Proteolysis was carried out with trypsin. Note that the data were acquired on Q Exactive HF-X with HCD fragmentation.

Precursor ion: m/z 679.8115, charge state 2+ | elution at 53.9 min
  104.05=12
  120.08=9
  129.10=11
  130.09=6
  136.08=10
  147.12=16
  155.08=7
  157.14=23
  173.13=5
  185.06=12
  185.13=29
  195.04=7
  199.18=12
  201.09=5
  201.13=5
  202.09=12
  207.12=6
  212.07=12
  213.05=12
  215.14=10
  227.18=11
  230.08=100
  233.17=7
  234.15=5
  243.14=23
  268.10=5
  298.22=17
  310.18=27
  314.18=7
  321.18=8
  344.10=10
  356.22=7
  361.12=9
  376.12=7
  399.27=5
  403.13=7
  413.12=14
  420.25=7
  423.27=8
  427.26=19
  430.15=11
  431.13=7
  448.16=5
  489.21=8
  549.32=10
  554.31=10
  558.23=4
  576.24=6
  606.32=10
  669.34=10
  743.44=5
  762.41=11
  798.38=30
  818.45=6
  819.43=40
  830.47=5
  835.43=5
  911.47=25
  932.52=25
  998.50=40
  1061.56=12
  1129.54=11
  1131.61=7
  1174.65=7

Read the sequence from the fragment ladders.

Precursor: m/z 679.8115; charge: 2+; neutral mass: 1357.608 Da.

y ladder, read from the C-terminal end, beginning with water plus a proton (19.018):
y1 147.12: +128.10 = K
y2 310.18: +163.06 = Y
y3 423.27: +113.09 = L/I
y4 554.31: +131.04 = M
y5 669.34: +115.03 = D
y6 798.38: +129.04 = E
y7 911.47: +113.09 = L/I
y8 998.50: +87.03 = S
y9 1129.54: +131.04 = M
Subtracting the last y ion from MH+: 229.08 = possibly D + N

Series: b; read from: N-terminus; start: a proton (1.007):
b2 230.08: +229.07 = possibly D + N
b3 361.12: +131.04 = M
b4 448.16: +87.04 = S

So far the sequence reads [229.07 Da]MSLEDMLYK, with masses in place of the unread parts. Each L may be isoleucine.

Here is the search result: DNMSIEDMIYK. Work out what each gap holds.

Gap 229.07 -> DN (229.070)
The whole peptide comes to 1357.589 Da, against 1357.608 measured.

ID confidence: 0.99
Ions assigned:
104.05	immonium M
129.10	y1-H2O
130.09	y1-NH3
136.08	immonium Y
147.12	y1
173.13	SI-CO internal
201.13	SI internal
202.09	a2
212.07	b2-H2O
213.05	b2-NH3
215.14	IE-CO internal
230.08	b2
243.14	IE internal
310.18	y2
344.10	b3-NH3
361.12	b3
376.12	EDM internal
423.27	y3
430.15	b4-H2O
431.13	b4-NH3
448.16	b4
489.21	IEDM internal
554.31	y4
669.34	y5
798.38	y6
911.47	y7
998.50	y8
1129.54	y9
Probably mixed in: AILELGGVADVSSK [z=2] - b2 185.13, y2 234.15, b3 298.22, y3 321.18, y4 420.25, b4 427.26, y6 606.32, y8 762.41, y9 819.43, y10 932.52, y11 1061.56, y12 1174.65